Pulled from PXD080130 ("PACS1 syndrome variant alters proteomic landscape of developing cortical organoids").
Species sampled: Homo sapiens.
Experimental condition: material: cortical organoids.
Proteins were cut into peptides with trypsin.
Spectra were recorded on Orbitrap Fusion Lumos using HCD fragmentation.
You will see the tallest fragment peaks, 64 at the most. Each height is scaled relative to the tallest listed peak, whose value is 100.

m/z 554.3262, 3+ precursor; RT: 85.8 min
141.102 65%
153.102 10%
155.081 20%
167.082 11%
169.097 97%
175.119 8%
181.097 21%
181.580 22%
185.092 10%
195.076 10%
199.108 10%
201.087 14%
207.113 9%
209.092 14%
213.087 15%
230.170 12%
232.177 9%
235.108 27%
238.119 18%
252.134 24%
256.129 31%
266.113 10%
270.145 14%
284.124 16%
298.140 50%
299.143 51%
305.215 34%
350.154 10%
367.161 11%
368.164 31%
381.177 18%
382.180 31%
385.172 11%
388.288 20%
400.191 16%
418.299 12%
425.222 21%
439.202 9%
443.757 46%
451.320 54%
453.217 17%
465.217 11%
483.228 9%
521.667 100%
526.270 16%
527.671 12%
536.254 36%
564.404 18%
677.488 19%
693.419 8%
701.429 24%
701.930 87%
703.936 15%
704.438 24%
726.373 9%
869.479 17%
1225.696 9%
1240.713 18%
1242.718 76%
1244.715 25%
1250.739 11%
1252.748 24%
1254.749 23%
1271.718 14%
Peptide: (+304.21)-LGS(+79.97)RADLIK(+304.21) - almost certain
Mods: a TMTpro tag on the N-terminus, phosphorylation on S3 and a TMTpro tag on K9 | Formula: C58[13C]14H128N15[15N]4O22P | Mass error: -0.1 ppm | Share of listed intensity explained: 18% | Bond coverage: 4 of 8 | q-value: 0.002 | Source protein: Inactive hydroxysteroid dehydrogenase-like protein 1 (HSDL1, Q3SXM5) | Position in protein: 56-64 | Order not shown by the fragments: G2-D6
Identified fragments: 521.667 [parent-98^3] | 451.320 [y1] | 443.757 [b6-98^2] | 305.215 [intact tag] | 677.488 [y3] | 564.404 [y2] | 418.299 [b1]